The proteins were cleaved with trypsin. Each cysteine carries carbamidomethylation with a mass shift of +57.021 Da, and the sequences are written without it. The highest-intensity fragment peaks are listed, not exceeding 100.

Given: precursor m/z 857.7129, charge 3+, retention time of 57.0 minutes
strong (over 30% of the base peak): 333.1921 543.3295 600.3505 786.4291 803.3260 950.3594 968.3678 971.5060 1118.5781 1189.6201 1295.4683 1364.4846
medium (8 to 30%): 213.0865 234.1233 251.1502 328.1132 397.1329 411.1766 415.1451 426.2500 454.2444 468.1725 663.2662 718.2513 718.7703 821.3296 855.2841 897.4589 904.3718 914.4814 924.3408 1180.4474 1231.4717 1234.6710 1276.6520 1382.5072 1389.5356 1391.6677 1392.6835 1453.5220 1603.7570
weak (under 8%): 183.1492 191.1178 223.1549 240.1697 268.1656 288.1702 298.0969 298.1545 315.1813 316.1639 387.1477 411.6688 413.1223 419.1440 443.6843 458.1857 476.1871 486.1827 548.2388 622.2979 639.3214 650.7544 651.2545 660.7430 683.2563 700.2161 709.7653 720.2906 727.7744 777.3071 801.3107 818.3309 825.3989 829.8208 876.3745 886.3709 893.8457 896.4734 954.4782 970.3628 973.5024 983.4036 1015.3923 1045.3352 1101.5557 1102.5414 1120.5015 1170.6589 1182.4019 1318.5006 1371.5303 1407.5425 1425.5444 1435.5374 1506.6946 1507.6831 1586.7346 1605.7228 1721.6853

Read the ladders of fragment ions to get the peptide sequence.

The neutral mass is 2570.117 Da for the 3+ precursor at m/z 857.7129.

The y series goes from the C-terminus, and its starting value is water plus a proton (19.018):
y2 333.1921: +314.1743 = a gap that may be K + W (this step gives no order)
y4 543.3295: +210.1374 = a gap that may be L/I + P (this step gives no order)
y5 600.3505: +57.0210 = G
y6 786.4291: +186.0786 = W
y7 914.4814: +128.0523 = Q
y8 971.5060: +57.0246 = G
y9 1118.5781: +147.0721 = F
y10 1189.6201: +71.0420 = A
y11 1276.6520: +87.0319 = S
y12 1391.6677: +115.0157 = D
y13 1506.6946: +115.0269 = D
y14 1603.7570: +97.0624 = P
End of the y ladder to MH+: 967.37 = a gap of unknown composition

b series read N-terminus first; origin at a proton (1.007):
b2 251.1502: +250.1429 = a gap that may be H + L/I (this step gives no order)
b3 411.1766: +160.0264 = C(+57.02)
b4 548.2388: +137.0622 = H
b5 663.2662: +115.0274 = D
b6 720.2906: +57.0244 = G
b7 821.3296: +101.0390 = T
b8 968.3678: +147.0382 = M(+15.99)
b10 1180.4474: +212.0796 = a gap that may be D + P (this step gives no order)
b11 1295.4683: +115.0209 = D
b12 1382.5072: +87.0389 = S

Partial sequence: [250.1429 Da]CHDGTM(ox)PDDSAFGQWG[210.1374 Da][314.1743 Da].

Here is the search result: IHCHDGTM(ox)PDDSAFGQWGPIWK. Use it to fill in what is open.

250.1429 Da is IH, whose residues add up to 250.143.
210.1374 Da is PI, whose residues add up to 210.137.
314.1743 Da is WK, whose residues add up to 314.174.
Its calculated mass is 2570.111 Da, and the precursor gives 2570.117.

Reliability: 99%
Peak identities: PD internal 213.0865, a2 223.1549, b2 251.1502, GPI internal 268.1656, HC internal 298.0969, y2-H2O 315.1813, y2-NH3 316.1639, PDD internal 328.1132, y2 333.1921, b3 411.1766, CHD internal 413.1223, PDDS internal 415.1451, WGPI internal 454.2444, PDDSA internal 486.1827, y4 543.3295, b4 548.2388, y5 600.3505, b5 663.2662, b6 720.2906, y6 786.4291, b7-H2O 803.3260, b7 821.3296, y7-NH3 897.4589, b8-CH4SO 904.3718, y7 914.4814, b8-H2O 950.3594, y8-NH3 954.4782, b8 968.3678, y8 971.5060, y9-NH3 1101.5557, y9 1118.5781, b10 1180.4474, y10 1189.6201, b11-CH4SO 1231.4717, y11 1276.6520, b11 1295.4683, b12-CH4SO 1318.5006, b12-H2O 1364.4846, b12 1382.5072, y12 1391.6677, a13 1425.5444, b13-H2O 1435.5374, b13 1453.5220, y13 1506.6946, y14-NH3 1586.7346, y14 1603.7570, b16-CH4SO 1721.6853